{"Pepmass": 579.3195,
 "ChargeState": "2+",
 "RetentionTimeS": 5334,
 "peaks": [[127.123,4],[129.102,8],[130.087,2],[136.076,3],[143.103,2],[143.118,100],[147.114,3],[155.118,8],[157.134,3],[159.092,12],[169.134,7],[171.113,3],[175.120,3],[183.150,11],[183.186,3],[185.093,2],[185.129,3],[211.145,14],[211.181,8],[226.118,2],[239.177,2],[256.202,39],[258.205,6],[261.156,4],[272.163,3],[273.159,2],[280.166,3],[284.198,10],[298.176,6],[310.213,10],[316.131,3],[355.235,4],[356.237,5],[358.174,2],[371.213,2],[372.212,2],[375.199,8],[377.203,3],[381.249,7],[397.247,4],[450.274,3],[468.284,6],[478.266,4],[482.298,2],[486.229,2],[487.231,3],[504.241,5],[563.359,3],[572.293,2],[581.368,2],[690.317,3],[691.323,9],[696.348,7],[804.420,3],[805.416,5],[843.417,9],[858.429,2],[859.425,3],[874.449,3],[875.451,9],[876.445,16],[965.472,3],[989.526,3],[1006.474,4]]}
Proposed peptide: [+57.0215]-LIALWENNK
Estimated confidence: 0.75
Explained peaks: y1-H2O = 129.102, y1-NH3 = 130.087, a1 = 143.118, y1 = 147.114, internal-IA-CO = 157.134, immonium W = 159.092, b1 = 171.113, internal-IA = 185.129, a2 = 256.202, y2 = 261.156, b2 = 284.198, internal-WE = 316.131, b3 = 355.235, y3-NH3 = 358.174, y3 = 375.199, y4-H2O = 486.229, y4 = 504.241, y5 = 690.317, y7 = 874.449

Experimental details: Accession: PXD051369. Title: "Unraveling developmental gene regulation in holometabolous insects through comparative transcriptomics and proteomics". Source organism: Bombyx mori. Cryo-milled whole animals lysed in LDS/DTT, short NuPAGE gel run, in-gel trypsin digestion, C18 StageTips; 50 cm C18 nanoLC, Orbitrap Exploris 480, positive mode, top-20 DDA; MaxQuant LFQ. Recorded for this sample: material: whole animal; time: egg, freshly laid (white); stage: egg. Peptides were produced with trypsin as the protease. Acquisition: HCD on Orbitrap Exploris 480.